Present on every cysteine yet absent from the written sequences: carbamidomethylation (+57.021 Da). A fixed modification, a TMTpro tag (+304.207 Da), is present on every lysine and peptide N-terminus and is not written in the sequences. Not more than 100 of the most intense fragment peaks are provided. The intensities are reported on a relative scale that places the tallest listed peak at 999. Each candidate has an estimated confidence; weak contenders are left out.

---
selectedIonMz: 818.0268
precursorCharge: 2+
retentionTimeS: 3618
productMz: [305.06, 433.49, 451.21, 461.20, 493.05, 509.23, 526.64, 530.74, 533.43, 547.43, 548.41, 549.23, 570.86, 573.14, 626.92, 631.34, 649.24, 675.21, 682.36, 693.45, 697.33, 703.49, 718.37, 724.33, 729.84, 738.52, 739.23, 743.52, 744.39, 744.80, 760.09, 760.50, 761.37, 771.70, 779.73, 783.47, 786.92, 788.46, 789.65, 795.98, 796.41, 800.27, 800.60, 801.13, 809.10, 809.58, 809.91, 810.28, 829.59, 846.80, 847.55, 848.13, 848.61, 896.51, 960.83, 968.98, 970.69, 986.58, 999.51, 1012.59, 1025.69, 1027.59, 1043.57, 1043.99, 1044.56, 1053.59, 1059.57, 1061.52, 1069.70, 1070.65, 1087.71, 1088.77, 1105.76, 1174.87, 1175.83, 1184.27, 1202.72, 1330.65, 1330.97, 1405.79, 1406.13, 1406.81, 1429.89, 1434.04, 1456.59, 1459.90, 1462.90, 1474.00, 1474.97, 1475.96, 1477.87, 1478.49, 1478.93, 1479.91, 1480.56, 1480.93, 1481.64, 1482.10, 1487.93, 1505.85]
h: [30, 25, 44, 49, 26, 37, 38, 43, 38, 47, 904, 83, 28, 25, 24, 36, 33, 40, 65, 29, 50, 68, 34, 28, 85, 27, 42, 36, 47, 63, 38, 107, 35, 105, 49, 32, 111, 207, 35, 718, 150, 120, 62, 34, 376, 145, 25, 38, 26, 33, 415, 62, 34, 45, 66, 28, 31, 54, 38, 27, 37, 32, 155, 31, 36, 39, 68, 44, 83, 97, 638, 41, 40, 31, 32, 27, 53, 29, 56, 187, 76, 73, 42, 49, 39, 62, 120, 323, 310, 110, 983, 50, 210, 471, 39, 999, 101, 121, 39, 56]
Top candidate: RLTLPTTPK (confidence 99%)
Mods: only the fixed ones
Molecular formula: C62[13C]14H133N15[15N]4O19
Theoretical neutral mass: 1634.0376 Da
Precursor mass error: +0.9 ppm
Explained intensity: 31%
Backbone bonds with an ion: 5 of 8
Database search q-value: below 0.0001
Fragment assignments:
m/z 451.21: y1
m/z 461.20: b1
m/z 548.41: y2
m/z 549.23: y2 iso1
m/z 631.34: y3-H2O
m/z 760.50: a4
m/z 771.70: b4-NH3
m/z 788.46: b4
m/z 789.65: b4 iso1
m/z 809.10: prec-H2O 2+
m/z 829.59: y5-H2O
m/z 847.55: y5
m/z 986.58: b6
m/z 1043.57: y7-H2O
m/z 1069.70: b7-H2O
m/z 1070.65: b7-NH3
m/z 1087.71: b7
m/z 1088.77: b7 iso1
m/z 1174.87: y8

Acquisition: Sample from Streptomyces formicae. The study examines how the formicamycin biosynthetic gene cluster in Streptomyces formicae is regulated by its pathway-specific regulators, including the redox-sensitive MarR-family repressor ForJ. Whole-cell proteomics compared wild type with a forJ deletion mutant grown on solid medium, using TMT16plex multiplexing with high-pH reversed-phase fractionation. Sample conditions: material: whole-cell biomass; medium: SFM agar; time: 5 days growth. Enzyme used for proteolysis: trypsin. Instrument and fragmentation method: Orbitrap Eclipse, CID. Fragment m/z values are accurate only to about 0.5.